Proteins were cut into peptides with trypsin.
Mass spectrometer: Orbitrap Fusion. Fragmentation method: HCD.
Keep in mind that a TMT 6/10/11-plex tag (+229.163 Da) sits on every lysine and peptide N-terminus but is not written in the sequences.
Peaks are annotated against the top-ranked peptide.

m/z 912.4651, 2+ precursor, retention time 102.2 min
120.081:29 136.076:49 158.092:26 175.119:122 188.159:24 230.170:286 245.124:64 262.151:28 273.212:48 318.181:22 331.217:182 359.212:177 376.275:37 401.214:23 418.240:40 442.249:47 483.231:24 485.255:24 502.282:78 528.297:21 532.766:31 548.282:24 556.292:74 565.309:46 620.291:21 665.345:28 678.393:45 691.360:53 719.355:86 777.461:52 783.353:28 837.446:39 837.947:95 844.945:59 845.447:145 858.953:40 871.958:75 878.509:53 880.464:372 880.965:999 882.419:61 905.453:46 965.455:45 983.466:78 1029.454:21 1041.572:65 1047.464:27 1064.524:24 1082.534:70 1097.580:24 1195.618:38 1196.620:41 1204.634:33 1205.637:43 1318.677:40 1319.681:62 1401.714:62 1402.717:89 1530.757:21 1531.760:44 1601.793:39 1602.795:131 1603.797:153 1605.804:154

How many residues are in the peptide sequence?
Residue count: 13.

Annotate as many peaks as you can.
y1 +R = 175.119 | y2 +S = 262.151 | y4 +GV = 418.240 | y5 +F = 565.309 | y6 +L = 678.393 | y7 +V = 777.461 | y8 +T = 878.509 | y9 +Y = 1041.572 | y10 +Y = 1204.634 | y11 +N = 1318.677 | b1 +E = 359.212 | b3 +M[+15.9949]N = 620.291 | b4 +Y = 783.353 | b6 +YT = 1047.464 | y1-NH3 = 158.092 | y2-NH3 = 245.124 | y4-NH3 = 401.214 | y5-NH3 = 548.282 | y12-CH4SO = 1401.714 | b2-CH4SO = 442.249 | b3-CH4SO = 556.292 | b4-CH4SO = 719.355 | b5-CH4SO = 882.419 | b6-CH4SO = 983.466 | b6-H2O = 1029.454 | b7-CH4SO = 1082.534 | b8-CH4SO = 1195.618 | a1 = 331.217 | precursor-CH4SO++ = 880.464 | int. LFG = 318.181 | imm. F = 120.081 | imm. Y = 136.076 | tag ion = 230.170 | b8-CH4SO 13C = 1196.620 | y10 13C = 1205.637 | y11 13C = 1319.681 | y12-CH4SO 13C = 1402.717

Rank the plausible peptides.
EM[+15.9949]NYYTVLFGVSR
Confidence: very high
Runners-up: none

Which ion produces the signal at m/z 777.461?
m/z 777.461 is due to y7, that is, the last 7 residues (VLFGVSR), charge 1+.

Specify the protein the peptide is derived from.
Probable citrate synthase, mitochondrial (Cs1, Q9W401), residues 417 to 429 (not unique: other genes encoding it, 1).